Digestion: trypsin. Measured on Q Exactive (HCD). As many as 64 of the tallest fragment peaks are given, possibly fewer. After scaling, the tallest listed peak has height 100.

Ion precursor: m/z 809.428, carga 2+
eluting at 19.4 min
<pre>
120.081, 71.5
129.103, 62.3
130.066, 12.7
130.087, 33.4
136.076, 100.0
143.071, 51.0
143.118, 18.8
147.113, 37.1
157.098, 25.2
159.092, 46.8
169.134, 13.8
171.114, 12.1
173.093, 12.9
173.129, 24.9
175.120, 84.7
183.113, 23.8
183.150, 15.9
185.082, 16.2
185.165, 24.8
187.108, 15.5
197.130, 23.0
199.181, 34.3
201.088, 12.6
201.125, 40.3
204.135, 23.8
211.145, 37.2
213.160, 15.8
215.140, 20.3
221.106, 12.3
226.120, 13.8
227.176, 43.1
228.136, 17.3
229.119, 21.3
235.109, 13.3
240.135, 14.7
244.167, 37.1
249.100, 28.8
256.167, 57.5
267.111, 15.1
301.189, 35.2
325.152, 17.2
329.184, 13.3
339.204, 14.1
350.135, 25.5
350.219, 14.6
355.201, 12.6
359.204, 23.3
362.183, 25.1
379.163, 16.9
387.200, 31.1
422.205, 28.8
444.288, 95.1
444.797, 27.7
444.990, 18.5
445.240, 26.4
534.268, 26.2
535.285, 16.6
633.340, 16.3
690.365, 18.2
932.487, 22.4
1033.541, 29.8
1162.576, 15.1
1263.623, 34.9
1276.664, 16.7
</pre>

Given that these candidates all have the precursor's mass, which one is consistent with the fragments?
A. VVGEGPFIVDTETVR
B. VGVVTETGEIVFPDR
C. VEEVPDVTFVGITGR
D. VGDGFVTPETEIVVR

Final answer: B, VGVVTETGEIVFPDR.

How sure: 99%
Peak annotations:
175.120: y1
387.200: y3
534.268: y4
633.340: y5
932.487: y8
1033.541: y9
1162.576: y10
1263.623: y11
157.098: b2
256.167: b3
129.103: a2
120.081: imm(F)